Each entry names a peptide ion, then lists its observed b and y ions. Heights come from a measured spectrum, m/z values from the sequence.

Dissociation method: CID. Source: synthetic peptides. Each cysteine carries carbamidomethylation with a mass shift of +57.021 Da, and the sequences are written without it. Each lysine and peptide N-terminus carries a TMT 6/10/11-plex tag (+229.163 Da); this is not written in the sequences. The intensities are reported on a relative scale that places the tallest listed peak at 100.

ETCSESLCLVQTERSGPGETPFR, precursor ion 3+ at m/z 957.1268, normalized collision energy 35
322.187 1 y2
359.213 13 b1
402.206 5 y7^2
419.240 7 y3
460.260 10 b2
474.233 2 y9^2
520.288 54 y4
552.283 38 y10^2
616.805 2 y11^2
620.291 11 b3
667.328 9 y12^2
706.352 5 y6
707.323 7 b4
731.358 7 y13^2
780.892 5 y14^2
803.405 20 y7
836.366 22 b5
837.434 16 y15^2
860.426 24 y8
917.449 13 y16^2
923.398 23 b6
947.458 27 y9
961.961 5 b14^2
973.991 4 y17^2
1005.477 10 b15^2
1017.507 38 y18^2
1033.988 12 b16^2
1036.482 17 b7
1082.029 5 y19^2
1082.514 10 b17^2
1103.559 6 y10
1111.025 11 b18^2
1125.545 16 y20^2
1175.546 100 b19^2
1196.512 24 b8
1205.560 26 y21^2
1226.070 21 b20^2
1232.602 2 y11
1256.084 79 y22^2
1274.596 4 b21^2
1309.597 20 b9
1348.131 34 b22^2
1408.665 24 b10
1536.724 11 b11
1560.776 1 y14
1637.771 1 b12
1766.814 10 b13

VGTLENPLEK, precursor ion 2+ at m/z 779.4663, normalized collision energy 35
329.239 23 b1
376.276 50 y1
386.260 13 b2
487.308 32 b3
505.318 25 y2
600.392 27 b4
618.402 7 y3
715.455 100 y4
729.434 70 b5
829.498 63 y5
843.477 76 b6
940.530 15 b7
958.541 26 y6
1053.614 15 b8
1071.625 21 y7
1172.672 9 y8
1182.657 36 b9
1229.694 46 y9

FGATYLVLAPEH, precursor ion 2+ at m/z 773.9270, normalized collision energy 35
285.119 1 y2
377.239 1 b1
382.172 38 y3
453.209 10 y4
505.297 2 b3
566.293 6 y5
606.345 5 b4
665.362 3 y6
882.492 24 b6
981.561 39 b7
1094.645 50 b8
1165.682 100 b9
1170.615 1 y11
1391.777 10 b11

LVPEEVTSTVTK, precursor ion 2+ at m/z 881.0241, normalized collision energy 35
343.254 30 b1
376.276 5 y1
442.323 49 b2
477.323 12 y2
576.392 5 y3
660.366 1 y10^2
668.418 6 b4
677.440 6 y4
709.901 2 y11^2
764.472 7 y5
797.461 9 b5
865.519 13 y6
896.529 4 b6
964.588 9 y7
997.577 3 b7
1084.609 2 b8
1093.630 7 y8
1185.656 2 b9
1222.673 2 y9
1284.725 3 b10
1319.726 100 y10
1385.773 3 b11
1418.794 14 y11

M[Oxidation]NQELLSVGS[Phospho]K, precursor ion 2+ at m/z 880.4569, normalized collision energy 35
376.276 31 y1
377.206 8 b1
491.249 5 b2
506.786 2 y7^2
543.274 2 y2
571.307 4 y8^2
600.296 9 y3
619.307 14 b3
692.358 9 y10^2
699.364 8 y4
748.350 17 b4
786.396 100 y5
861.434 22 b5
899.480 6 y6
974.518 28 b6
1012.564 9 y7
1061.550 9 b7
1141.607 6 y8
1160.618 11 b8
1217.640 4 b9
1269.665 10 y9
1383.708 12 y10
1384.638 8 b10

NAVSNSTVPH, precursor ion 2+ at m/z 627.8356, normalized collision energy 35
253.130 43 y2
415.250 1 b2
514.319 3 b3
540.278 2 y5
601.351 2 b4
715.394 2 b5
802.426 2 b6
903.473 10 b7
1002.542 100 b8
1099.594 3 b9